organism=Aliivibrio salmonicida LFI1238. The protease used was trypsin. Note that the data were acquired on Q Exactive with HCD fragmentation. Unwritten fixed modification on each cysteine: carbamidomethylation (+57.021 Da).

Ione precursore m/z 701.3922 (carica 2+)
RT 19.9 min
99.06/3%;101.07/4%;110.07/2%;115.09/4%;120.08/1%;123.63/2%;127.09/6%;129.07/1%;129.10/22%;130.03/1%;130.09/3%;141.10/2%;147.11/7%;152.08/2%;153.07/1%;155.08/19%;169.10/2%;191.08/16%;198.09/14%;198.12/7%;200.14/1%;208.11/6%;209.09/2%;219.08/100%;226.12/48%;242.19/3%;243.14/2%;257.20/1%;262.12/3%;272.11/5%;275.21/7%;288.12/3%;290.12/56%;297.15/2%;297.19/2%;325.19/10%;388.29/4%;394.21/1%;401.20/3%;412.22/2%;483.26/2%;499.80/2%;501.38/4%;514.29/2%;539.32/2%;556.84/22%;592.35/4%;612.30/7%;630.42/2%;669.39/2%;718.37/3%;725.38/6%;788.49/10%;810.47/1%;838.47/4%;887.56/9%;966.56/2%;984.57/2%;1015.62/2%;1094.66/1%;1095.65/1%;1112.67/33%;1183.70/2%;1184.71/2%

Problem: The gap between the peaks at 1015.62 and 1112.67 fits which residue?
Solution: It works out to 97.05, which fits proline (P) (residue mass 97.05).

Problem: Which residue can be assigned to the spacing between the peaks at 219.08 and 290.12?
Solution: The difference is 71.04, which corresponds to alanine (A), residue mass 71.04.

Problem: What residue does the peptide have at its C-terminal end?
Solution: Lysine, K.

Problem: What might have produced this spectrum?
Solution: {"M[Oxidation]AAPQVSAEILKK": "99%"}

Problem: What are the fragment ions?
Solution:
219.08  b2
290.12  b3
226.12  b3-CH4SO
1112.67  y10
129.10  y1-H2O
556.84  y10^2
155.08  b2-CH4SO
191.08  a2
325.19  PQV internal
788.49  y7
887.56  y8
147.11  y1
275.21  y2
612.30  PQVSAE internal
272.11  b3-H2O
388.29  y3
101.07  Q immonium
501.38  y4
592.35  y11^2
242.19  LK internal
130.09  y1-NH3
401.20  SAEI internal
262.12  a3
288.12  SAE internal
1184.71  y11 isotope
630.42  y5
297.15  APQ internal
412.22  PQVS internal
1183.70  y11
141.10  AP-CO internal
669.39  prec-CH4SO^2
1015.62  y9
499.80  y9-NH3^2
483.26  PQVSA internal
169.10  AP internal
1094.66  y10-H2O
257.20  y2-H2O
1095.65  y10-NH3

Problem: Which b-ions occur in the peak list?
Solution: b2 and b3.